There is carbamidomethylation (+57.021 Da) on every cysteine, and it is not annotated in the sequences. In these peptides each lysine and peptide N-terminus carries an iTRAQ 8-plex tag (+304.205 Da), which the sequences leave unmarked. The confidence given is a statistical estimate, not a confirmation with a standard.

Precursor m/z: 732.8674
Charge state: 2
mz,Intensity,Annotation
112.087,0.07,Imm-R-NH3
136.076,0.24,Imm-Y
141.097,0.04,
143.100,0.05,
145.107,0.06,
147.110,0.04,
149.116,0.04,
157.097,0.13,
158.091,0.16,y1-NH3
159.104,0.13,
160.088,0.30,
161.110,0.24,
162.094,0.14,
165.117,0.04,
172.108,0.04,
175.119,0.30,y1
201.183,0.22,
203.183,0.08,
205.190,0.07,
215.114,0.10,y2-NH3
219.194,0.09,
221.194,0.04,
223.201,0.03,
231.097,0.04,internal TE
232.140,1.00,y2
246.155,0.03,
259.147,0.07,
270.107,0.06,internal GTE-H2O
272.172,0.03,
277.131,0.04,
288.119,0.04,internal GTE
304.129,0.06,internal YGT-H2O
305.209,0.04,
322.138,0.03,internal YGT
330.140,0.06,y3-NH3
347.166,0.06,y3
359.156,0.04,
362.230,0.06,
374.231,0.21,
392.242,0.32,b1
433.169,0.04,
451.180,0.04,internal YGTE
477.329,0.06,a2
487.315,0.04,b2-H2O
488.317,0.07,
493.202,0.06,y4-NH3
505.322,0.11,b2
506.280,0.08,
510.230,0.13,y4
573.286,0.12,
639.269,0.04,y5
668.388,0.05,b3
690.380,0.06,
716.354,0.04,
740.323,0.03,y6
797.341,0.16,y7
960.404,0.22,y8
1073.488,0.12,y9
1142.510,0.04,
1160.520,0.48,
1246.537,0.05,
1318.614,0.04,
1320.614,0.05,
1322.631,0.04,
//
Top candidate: SIYGTEYDGR
Assignment confidence: confident
Mods: only the fixed ones; Chemical formula: C57[13C]7H97N16[15N]O22; Mass error: +0.2 ppm; Organism: Phaeodactylum tricornutum; Precursor neutral mass: 1463.720 Da; Residues the ladder does not order: none

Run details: The sample material stems from Phaeodactylum tricornutum. The sample: material: cells. Proteins were digested with trypsin. Instrument = LTQ Orbitrap Velos.